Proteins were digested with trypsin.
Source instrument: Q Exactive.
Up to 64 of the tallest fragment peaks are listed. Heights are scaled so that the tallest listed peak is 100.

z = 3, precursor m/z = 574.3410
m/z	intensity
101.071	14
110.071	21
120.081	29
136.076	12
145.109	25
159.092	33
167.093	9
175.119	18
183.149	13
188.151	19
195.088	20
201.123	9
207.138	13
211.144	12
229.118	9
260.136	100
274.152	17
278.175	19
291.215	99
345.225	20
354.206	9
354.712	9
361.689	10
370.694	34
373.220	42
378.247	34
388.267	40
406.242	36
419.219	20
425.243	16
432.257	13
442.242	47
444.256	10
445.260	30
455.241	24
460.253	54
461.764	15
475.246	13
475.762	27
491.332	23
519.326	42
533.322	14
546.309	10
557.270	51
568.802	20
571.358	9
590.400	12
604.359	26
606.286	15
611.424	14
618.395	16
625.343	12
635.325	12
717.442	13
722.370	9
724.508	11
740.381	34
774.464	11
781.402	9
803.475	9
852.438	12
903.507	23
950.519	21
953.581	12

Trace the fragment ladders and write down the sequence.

Precursor record: m/z 574.3410 | charge 3+ | neutral mass 1720.001 Da.

Start at 19.018 (water plus a proton) and follow the y series from the C-terminus:
y1 291.215: +272.197 = K(+144.10)
y2 378.247: +87.032 = S
y3 491.332: +113.085 = L/I
y4 590.400: +99.068 = V
Going from the last y ion to the whole peptide (MH+): 1130.61 = unidentified residues

b ions in order from the N-terminus, measured from a proton (1.007):
b ion 533.322: +532.315 = unidentified residues
b ion 604.359: +71.037 = A
b ion 717.442: +113.083 = L/I
b ion 774.464: +57.022 = G
b ion 903.507: +129.043 = E

Joining the ladders at b 903.507 and y 590.400: 228.11 = a gap that fits D + L/I, or E + V, or M + P (order open)

Result: [532.315 Da]ALGE[228.11 Da]VLSK[+144.1021], incomplete where a mass is shown. Leu and Ile weigh the same, so both are written L.

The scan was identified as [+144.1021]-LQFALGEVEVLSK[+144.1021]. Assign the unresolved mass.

[+144.1021]-LQF accounts for the 532.315 gap (calc. 532.313).
VE accounts for the 228.11 gap (calc. 228.111).
Its calculated mass is 1720.001 Da, and the precursor gives 1720.001.

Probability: 99%
Labelled peaks: 291.215 y1, 378.247 y2, 491.332 y3, 590.400 y4, 533.322 b3, 604.359 b4, 717.442 b5, 774.464 b6, 903.507 b7, 101.071 Imm-Q, 120.081 Imm-F, 145.109 intact tag